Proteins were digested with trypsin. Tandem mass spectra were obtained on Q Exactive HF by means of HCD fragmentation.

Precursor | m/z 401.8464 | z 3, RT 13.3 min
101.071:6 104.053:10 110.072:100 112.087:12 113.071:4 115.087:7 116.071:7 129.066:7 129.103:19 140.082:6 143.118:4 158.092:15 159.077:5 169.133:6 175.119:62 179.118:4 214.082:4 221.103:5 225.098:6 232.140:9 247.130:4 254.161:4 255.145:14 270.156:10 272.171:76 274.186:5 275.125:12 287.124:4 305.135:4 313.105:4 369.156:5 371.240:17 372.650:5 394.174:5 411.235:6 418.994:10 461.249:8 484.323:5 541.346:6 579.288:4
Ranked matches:
- QQMM[Oxidation]EHEVR - 50%
- QQM[Oxidation]MEHEVR - 35%
Fragment assignments (top candidate):
101.071 6 a1
104.053 10 M immonium
110.072 100 H immonium
112.087 12 R-NH3 immonium
113.071 4 ?
115.087 7 ?
116.071 7 ?
129.066 7 ?
129.103 19 ?
140.082 6 ?
143.118 4 ?
158.092 15 y1-NH3
159.077 5 ?
169.133 6 ?
175.119 62 y1
179.118 4 ?
214.082 4 ?
221.103 5 ?
225.098 6 ?
232.140 9 ?
247.130 4 ?
254.161 4 ?
255.145 14 ?
270.156 10 ?
272.171 76 ?
274.186 5 y2
275.125 12 ?
287.124 4 ?
305.135 4 ?
313.105 4 ?
369.156 5 ?
371.240 17 ?
372.650 5 ?
394.174 5 ?
411.235 6 ?
418.994 10 ?
461.249 8 ?
484.323 5 ?
541.346 6 ?
579.288 4 ?